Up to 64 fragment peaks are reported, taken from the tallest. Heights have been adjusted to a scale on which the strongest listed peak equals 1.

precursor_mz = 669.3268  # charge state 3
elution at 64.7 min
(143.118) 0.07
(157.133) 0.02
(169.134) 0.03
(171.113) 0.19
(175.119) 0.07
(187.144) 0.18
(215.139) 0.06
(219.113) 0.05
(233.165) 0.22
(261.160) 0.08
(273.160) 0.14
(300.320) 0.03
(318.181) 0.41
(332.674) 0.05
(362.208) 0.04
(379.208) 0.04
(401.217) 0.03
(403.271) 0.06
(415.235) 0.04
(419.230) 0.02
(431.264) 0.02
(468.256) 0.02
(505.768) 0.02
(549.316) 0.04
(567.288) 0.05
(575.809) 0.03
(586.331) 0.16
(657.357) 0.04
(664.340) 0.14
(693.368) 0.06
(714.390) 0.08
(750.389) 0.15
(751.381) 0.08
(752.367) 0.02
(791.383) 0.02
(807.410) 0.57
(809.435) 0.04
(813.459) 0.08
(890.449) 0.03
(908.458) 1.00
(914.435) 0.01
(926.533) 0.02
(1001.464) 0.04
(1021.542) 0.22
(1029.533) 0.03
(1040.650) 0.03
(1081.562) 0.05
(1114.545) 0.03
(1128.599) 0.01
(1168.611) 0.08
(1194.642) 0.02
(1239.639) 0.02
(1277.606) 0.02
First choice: TLFTEHYLSYSPGSFTR [0.99]
Mods: none
Monoisotopic mass: 2004.9581 Da
Intensity explained: 15%
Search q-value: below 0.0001
From protein: Protein FAM83D (Fam83d, Q9D7I8)
Organism: Mus musculus
Observed mass: 2004.959 Da
Peak identities:
| m/z | ion |
|---|---|
| 175.119 | y1 |
| 187.144 | a2 |
| 215.139 | b2 |
| 332.674 | y6 2+ |
| 362.208 | b3 |
| 567.288 | y5 |
| 664.340 | y6 |
| 751.381 | y7 |
| 914.435 | y8 |
| 1001.464 | y9 |
| 1114.545 | y10 |
| 1277.606 | y11 |
Probable co-eluting peptide: VAFITGGGSGIGFR, charge 2, m/z 669.86; its peaks: b2 171.113, b3 318.181, y3 379.208, b4 431.264, y5 549.316, y7 693.368, y8 750.389, y9 807.410, y10 908.458, y11 1021.542, y12 1168.611, y13 1239.639

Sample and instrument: The sample was prepared from Mus musculus. Sample conditions: material: nuclear extract; extract: GFP-trap immunoprecipitate. The digestion used trypsin. Recorded with HCD fragmentation (instrument: Q Exactive HF-X).